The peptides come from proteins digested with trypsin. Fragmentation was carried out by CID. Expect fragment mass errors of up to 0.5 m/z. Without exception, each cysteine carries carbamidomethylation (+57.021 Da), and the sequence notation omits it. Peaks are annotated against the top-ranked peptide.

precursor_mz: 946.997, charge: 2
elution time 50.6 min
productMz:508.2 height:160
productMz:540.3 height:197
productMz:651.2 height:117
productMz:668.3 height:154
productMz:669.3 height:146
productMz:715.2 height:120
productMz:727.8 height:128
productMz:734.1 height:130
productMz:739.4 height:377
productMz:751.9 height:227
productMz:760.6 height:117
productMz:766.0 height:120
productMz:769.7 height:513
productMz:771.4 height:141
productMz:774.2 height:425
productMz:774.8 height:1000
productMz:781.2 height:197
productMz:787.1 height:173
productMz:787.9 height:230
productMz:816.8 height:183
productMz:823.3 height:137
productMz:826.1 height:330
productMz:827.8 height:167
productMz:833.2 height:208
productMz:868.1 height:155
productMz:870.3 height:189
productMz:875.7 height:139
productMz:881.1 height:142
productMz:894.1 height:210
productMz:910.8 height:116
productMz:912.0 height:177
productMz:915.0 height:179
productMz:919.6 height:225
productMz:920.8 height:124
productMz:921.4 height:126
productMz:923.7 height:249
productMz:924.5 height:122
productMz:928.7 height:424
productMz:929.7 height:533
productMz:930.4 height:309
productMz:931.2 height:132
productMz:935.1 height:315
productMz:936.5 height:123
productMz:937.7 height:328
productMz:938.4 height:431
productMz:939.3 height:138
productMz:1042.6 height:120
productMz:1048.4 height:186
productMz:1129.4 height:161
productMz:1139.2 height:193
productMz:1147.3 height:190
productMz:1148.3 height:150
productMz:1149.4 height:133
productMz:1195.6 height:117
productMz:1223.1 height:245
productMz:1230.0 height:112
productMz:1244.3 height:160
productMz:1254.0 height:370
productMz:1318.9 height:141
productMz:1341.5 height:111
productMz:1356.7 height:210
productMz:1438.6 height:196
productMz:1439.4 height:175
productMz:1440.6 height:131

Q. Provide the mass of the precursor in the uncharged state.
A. Result 1891.979 Da; calc: (m/z − 1.00728) × 2.

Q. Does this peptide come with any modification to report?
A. No modification to report.

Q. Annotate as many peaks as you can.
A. 540.3 -> y4; 668.3 -> y5 +Q; 781.2 -> y6 +L; 1438.6 -> y12; 769.7 -> y13²⁺ +V; 826.1 -> y14²⁺ +I; 870.3 -> b8; 651.2 -> y5-NH3; 937.7 -> p-H2O²⁺; 1439.4 -> y12+i

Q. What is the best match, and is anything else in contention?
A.
* ELIVGKDDELLQTEYK - near certain

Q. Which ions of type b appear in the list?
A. b8.

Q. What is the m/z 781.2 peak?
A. m/z 781.2 represents y6, namely the last 6 residues (LQTEYK), charge 1+.